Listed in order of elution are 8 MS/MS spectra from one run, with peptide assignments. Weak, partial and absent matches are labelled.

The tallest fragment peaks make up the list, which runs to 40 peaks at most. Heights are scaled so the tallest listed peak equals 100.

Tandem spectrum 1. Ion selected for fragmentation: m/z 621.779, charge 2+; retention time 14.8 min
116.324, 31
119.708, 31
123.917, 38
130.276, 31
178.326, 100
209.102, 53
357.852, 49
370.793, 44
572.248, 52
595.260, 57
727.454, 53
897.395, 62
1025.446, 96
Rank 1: AHSMPASSQQQA - 0.75
Fragment ions:
mz,ion
209.10,b2
595.26,b6
897.40,b9
1025.45,b10

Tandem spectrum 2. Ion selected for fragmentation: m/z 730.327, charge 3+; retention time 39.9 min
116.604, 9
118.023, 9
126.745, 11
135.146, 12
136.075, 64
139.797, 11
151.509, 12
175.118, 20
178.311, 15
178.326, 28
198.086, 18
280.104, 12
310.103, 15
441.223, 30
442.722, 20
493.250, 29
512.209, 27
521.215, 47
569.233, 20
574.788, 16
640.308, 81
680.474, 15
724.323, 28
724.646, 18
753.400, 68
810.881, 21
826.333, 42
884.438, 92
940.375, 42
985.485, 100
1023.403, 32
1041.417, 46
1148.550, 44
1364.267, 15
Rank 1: QSQNE[Dehydrated]AGENTYTMLAQHER - 0.40; alternatively QS[Dehydrated]QNEAGENTYTMLAQHER - 0.30; alternatively QSQNEAGENT[Dehydrated]YTMLAQHER - 0.10; alternatively QSQNEAGE[Dehydrated]NTYTMLAQHER - 0.05
The doubt is over which residue is modified.
Fragment ions (first sequence):
mz,ion
175.12,y1
441.22,y3
640.31,y5
753.40,y6
884.44,y7
442.72,y7++
985.49,y8
493.25,y8++
1148.55,y9
574.79,y9++
810.88,y14++
569.23,b5
826.33,b8
940.38,b9
1041.42,b10
198.09,b2-H2O
1023.40,b10-H2O
724.32,prec-H2O+++
724.65,prec-NH3+++
136.08,Y immonium

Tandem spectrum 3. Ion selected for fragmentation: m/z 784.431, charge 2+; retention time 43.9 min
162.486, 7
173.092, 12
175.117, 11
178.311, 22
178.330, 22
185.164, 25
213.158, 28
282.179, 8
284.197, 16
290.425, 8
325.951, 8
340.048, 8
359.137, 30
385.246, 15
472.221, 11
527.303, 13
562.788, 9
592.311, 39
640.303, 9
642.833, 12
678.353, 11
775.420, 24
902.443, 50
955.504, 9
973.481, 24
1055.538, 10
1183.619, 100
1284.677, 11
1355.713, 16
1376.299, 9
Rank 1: VIATPIAPYDHSRK - 0.90
Fragment ions:
mz,ion
527.30,y4
902.44,y7
973.48,y8
1183.62,y10
592.31,y10++
1284.68,y11
642.83,y11++
1355.71,y12
678.35,y12++
213.16,b2
284.20,b3
385.25,b4
185.16,a2
775.42,prec-H2O++
173.09,internal AT
282.18,internal PIA

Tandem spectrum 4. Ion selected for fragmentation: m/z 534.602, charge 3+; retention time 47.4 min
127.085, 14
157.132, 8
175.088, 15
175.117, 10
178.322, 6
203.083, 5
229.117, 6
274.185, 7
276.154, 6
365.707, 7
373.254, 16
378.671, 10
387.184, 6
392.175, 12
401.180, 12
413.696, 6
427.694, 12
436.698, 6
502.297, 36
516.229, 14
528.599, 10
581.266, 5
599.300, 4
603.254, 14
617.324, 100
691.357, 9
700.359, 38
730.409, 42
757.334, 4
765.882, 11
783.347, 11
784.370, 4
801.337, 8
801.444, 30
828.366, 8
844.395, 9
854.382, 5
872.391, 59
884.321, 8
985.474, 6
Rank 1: AMERDPTALDEVVR - 0.99
Fragment ions:
mz,ion
175.12,y1
274.19,y2
373.25,y3
502.30,y4
617.32,y5
730.41,y6
365.71,y6++
801.44,y7
700.36,y12++
765.88,y13++
203.08,b2
603.25,b5
401.18,b7++
872.39,b8
436.70,b8++
985.47,b9
691.36,y12-H2O++
783.35,b7-H2O
392.18,b7-H2O++
854.38,b8-H2O
427.69,b8-H2O++
175.09,a2
844.40,a8
528.60,prec-H2O+++
229.12,internal LD

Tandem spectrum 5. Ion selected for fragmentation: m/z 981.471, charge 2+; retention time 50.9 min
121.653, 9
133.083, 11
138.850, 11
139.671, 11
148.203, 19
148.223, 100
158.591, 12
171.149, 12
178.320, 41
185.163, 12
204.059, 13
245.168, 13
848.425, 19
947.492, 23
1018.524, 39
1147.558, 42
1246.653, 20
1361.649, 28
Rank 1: IGSDEVDVEAVNNGTLSSR - 0.90
Fragment ions:
mz,ion
848.43,y8
947.49,y9
1018.52,y10
1147.56,y11
1246.65,y12
1361.65,y13

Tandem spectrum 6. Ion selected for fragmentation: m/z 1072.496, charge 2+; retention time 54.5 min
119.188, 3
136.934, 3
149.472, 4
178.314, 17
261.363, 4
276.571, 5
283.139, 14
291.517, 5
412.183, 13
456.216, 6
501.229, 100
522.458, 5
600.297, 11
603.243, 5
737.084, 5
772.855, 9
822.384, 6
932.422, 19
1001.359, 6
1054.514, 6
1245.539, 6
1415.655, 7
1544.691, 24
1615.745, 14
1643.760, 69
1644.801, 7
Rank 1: RPSDFSGNAPSEGLEVPGGAEA - 0.90
Fragment ions:
mz,ion
501.23,y6
600.30,y7
456.22,b4
932.42,b9
1245.54,b12
1415.66,b14
1544.69,b15
772.86,b15++
1643.76,b16
822.38,b16++
283.14,internal NAP
412.18,internal PGGAE

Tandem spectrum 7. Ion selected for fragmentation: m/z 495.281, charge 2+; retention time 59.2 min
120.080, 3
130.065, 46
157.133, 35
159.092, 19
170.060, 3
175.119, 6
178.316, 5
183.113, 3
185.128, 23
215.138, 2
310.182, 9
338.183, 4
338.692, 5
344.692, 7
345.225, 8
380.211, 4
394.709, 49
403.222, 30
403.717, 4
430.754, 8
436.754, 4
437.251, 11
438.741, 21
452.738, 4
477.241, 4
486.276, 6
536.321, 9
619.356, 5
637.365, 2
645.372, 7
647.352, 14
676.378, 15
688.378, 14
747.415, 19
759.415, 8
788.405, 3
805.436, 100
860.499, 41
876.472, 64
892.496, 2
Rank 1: IAWT[Dehydrated]VVYR - 0.90
Fragment ions:
mz,ion
175.12,y1
338.18,y2
437.25,y3
536.32,y4
619.36,y5
310.18,y5++
805.44,y6
403.22,y6++
876.47,y7
438.74,y7++
185.13,b2
788.41,y6-NH3
394.71,y6-NH3++
157.13,a2
486.28,prec-H2O++
183.11,internal T[Dehydrated]V
159.09,W immonium

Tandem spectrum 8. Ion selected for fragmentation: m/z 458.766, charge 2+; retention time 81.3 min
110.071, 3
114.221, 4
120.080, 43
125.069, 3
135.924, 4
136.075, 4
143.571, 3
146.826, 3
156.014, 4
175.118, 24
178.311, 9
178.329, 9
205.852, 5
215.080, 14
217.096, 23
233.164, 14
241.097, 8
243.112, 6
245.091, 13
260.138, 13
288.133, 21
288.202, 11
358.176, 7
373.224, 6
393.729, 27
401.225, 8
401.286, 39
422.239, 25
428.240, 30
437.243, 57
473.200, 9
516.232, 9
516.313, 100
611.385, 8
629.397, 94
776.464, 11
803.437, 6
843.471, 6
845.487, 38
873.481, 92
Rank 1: AS[Dehydrated]FLDLIR - 0.90
Fragment ions:
mz,ion
175.12,y1
288.20,y2
401.29,y3
516.31,y4
629.40,y5
776.46,y6
845.49,y7
288.13,b3
611.39,y5-H2O
260.14,a3
217.10,internal S[Dehydrated]F
120.08,F immonium

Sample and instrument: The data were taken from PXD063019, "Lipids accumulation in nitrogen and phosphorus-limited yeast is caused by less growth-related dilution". Species listed for the study: Yarrowia lipolytica and Rhodotorula toruloides. The proteins were cleaved with trypsin. MS2 fragmentation method: HCD.